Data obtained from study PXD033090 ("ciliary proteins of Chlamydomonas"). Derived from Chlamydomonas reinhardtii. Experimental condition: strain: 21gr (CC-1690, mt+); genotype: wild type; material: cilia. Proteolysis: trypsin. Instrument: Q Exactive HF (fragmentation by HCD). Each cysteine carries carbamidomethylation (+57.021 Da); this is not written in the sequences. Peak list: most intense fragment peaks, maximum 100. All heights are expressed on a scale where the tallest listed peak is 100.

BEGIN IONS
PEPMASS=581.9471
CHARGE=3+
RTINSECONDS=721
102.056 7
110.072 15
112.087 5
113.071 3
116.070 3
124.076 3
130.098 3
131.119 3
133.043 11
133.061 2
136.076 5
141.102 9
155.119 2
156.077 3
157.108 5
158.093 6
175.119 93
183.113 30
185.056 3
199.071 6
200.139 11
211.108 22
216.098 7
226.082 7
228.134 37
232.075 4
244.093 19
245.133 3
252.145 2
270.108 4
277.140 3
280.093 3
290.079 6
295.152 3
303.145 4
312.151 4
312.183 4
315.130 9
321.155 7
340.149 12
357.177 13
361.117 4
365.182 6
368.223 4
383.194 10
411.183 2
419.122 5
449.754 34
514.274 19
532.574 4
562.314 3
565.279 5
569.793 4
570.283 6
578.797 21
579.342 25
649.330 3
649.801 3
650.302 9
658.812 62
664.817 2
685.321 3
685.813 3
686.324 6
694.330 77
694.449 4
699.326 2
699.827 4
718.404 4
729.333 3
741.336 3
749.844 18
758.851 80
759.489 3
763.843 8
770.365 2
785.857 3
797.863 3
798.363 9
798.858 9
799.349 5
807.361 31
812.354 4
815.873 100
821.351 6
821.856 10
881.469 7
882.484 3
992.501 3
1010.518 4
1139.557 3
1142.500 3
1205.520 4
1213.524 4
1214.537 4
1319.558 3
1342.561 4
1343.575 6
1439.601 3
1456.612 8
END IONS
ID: INEACEEYRPVAHR
Confidence: 99%
Competing matches: none close
PTMs: only the fixed ones
Molecular formula: C73H114N24O24S
Error: +2.1 ppm
Explained intensity: 76%
Backbone bonds with an ion: 10 of 13
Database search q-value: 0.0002
Residues whose order the peaks leave open: P10-H13
Fragment ions:
imm E	102.06
imm H	110.07
imm R-NH3	112.09
imm C(cam)	133.04
imm Y	136.08
y1-H2O	157.11
y1-NH3	158.09
y1	175.12
a2	200.14
b2-NH3	211.11
int(NE-CO)	216.10
int(NE-H2O)	226.08
b2	228.13
int(AC)	232.08
int(NE)	244.09
int(CE)	290.08
y2-NH3	295.15
int(NEA)	315.13
b3-NH3	340.15
b3	357.18
int(EAC)	361.12
y6^2+	368.22
b4-NH3	411.18
int(CEE)	419.12
y7^2+	449.75
y8^2+	514.27
y5-NH3	562.31
y9-H2O^2+	569.79
y9-NH3^2+	570.28
y9^2+	578.80
y5	579.34
y10-H2O^2+	649.80
y10-NH3^2+	650.30
y10^2+	658.81
y11-H2O^2+	685.32
y11-NH3^2+	685.81
y11^2+	694.33
y6-NH3	718.40
y12-H2O^2+	749.84
y12^2+	758.85
y13-NH3^2+	807.36
y13^2+	815.87
y7-NH3	881.47
y8-NH3	1010.52
y9-NH3	1139.56